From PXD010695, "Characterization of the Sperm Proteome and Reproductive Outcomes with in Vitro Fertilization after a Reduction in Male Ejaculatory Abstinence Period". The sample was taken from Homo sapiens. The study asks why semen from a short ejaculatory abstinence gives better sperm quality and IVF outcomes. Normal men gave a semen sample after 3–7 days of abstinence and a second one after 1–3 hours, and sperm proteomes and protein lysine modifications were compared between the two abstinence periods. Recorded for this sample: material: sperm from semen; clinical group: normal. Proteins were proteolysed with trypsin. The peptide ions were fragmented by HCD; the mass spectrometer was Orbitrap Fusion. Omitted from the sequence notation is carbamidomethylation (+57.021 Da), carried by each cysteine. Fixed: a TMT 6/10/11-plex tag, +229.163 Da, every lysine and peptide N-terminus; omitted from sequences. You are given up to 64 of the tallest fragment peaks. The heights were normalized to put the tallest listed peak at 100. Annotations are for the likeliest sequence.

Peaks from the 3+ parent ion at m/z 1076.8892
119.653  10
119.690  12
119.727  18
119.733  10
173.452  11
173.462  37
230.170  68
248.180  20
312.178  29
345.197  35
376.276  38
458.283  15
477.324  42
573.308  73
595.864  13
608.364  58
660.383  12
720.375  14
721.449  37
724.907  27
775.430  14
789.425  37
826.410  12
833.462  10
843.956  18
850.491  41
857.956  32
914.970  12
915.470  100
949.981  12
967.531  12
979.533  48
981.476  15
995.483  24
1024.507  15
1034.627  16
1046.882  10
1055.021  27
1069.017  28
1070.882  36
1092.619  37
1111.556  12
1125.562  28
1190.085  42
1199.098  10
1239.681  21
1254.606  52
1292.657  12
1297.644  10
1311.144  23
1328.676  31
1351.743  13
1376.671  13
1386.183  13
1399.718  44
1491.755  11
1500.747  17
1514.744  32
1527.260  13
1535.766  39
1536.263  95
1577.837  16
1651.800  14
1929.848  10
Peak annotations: 376.276 y1 | 477.324 y2 | 608.364 y3 | 721.449 y4 | 850.491 y5 | 979.533 y6 | 1092.619 y7 | 1239.681 y8 | 1399.718 y9 | 1514.744 y10 | 1651.800 y11 | 826.410 y11++ | 1328.676 y17++ | 1386.183 y18++ | 345.197 b1 | 458.283 b2 | 573.308 b3 | 720.375 b4 | 833.462 b5 | 595.864 b6++ | 660.383 b7++ | 724.907 b8++ | 1577.837 b9 | 789.425 b9++ | 857.956 b10++ | 915.470 b11++ | 995.483 b12++ | 1069.017 b13++ | 1125.562 b14++ | 1190.085 b15++ | 1254.606 b16++ | 1311.144 b17++ | 1376.671 b18++ | 1070.882 precursor-H2O+++ | 230.170 whole tag
Top hit: DIDFLKEEEHDCFLEEIMTK
Match probability: 99%
Other candidates: none close
Mods: only the fixed ones
Formula: C135[13C]12H229N28[15N]3O45S2
Precursor mass error: +3.7 ppm
Intensity explained: 68%
Backbone bonds with an ion: 19 of 19
Source protein: Inosine-5'-monophosphate dehydrogenase 2 (IMPDH2, P12268)
Taxon: Homo sapiens
Measured neutral mass: 3227.646 Da
Order taken from the database: none